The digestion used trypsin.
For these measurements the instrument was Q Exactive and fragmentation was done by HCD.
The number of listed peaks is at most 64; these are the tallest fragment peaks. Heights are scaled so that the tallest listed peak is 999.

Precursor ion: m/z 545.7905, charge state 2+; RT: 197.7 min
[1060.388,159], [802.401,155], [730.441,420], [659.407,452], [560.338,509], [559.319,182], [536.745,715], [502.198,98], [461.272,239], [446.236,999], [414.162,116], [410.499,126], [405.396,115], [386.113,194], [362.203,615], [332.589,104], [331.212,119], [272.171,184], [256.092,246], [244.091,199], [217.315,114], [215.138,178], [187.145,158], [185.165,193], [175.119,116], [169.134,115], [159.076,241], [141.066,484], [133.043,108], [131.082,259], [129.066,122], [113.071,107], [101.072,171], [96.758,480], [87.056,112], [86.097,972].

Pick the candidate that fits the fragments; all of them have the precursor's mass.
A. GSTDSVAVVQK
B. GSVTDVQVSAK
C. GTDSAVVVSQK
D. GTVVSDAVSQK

C

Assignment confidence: confident, 99%
Identified fragments: 362.203 -> y3; 560.338 -> y5; 141.066 -> b2-H2O; 659.407 -> y6; 730.441 -> y7; 131.082 -> a2; 256.092 -> b3-H2O; 159.076 -> b2; 461.272 -> y4; 101.072 -> imm Q; 414.162 -> b5-H2O